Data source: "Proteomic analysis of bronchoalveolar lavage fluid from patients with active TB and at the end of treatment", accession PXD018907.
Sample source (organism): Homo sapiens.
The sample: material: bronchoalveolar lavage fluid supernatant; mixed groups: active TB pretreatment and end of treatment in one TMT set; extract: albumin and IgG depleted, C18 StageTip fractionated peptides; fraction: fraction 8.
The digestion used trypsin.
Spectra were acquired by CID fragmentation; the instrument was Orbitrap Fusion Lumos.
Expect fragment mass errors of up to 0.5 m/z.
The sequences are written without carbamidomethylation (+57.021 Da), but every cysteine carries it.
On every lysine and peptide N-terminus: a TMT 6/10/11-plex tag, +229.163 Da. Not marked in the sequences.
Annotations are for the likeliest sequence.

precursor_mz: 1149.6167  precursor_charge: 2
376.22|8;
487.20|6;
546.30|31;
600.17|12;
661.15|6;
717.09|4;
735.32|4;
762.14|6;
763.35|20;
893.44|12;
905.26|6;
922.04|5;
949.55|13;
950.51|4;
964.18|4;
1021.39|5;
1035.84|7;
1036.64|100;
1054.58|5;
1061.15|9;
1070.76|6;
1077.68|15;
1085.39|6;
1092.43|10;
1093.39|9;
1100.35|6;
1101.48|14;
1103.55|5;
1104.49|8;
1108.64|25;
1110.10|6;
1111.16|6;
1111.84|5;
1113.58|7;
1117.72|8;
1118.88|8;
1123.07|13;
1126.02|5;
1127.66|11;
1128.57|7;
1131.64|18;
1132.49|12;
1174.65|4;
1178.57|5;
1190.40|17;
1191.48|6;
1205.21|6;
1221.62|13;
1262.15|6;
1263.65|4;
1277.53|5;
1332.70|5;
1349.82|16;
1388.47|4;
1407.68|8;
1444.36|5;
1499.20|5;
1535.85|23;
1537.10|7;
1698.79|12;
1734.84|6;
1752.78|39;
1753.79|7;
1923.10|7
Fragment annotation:
376.22	y1
546.30	y3
893.44	y6
1021.39	y7
1108.64	y8
1221.62	y9
1349.82	y10
1535.85	y11
1698.79	y12
487.20	b2
600.17	b3
763.35	b4
949.55	b5
1077.68	b6
1190.40	b7
1277.53	b8
1752.78	b12
1332.70	y10-17
1734.84	b12-18
735.32	a4
950.51	b5 iso1
1191.48	b7 iso1
1753.79	b12 iso1
What it could be: {"EQLYWQLSQMTN(+0.98)GIK": "99%"}
Elemental formula: C98[13C]8H166N22[15N]2O30S
Monoisotopic mass: 2297.2131 Da
Error: +2.5 ppm
Intensity explained: 44%
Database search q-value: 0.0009
Measured neutral mass: 2297.219 Da